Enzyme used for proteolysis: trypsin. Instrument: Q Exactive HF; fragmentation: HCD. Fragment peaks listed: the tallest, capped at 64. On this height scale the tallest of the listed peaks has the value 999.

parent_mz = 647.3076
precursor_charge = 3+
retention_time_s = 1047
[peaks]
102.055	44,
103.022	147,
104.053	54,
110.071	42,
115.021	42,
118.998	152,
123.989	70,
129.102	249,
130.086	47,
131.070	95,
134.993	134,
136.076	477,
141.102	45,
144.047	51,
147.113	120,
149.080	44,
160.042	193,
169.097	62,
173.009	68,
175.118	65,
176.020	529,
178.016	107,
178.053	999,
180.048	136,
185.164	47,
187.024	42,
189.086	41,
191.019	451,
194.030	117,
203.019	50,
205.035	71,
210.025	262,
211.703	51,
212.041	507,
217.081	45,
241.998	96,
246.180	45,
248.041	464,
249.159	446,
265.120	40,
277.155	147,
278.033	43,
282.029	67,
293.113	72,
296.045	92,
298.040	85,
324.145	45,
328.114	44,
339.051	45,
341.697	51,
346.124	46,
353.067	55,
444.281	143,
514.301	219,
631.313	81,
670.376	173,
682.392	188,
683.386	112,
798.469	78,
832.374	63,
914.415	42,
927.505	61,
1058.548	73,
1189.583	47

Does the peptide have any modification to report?
The answer is no.

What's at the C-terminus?
It is lysine (K).

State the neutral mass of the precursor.
Using (m/z − 1.00728) × 3, the mass is 1938.901 Da.

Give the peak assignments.
y1 at 147.113, y2 at 246.180, y4 at 444.281, y6 at 670.376, y7 at 798.469, y8 at 927.505, y9 at 1058.548, y10 at 1189.583, y14^2 at 832.374, b2 at 277.155, y1-H2O at 129.102, y1-NH3 at 130.086, a2 at 249.159, internal ESE-H2O at 328.114, internal ESE at 346.124, imm. E at 102.055, imm. M at 104.053, imm. Y at 136.076

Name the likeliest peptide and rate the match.
IYESEEMMEKPEPTVK - 99%

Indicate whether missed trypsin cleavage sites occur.
No site was missed.

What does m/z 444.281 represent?
m/z 444.281 is due to y4, that is, the last 4 residues (PTVK), charge 1+.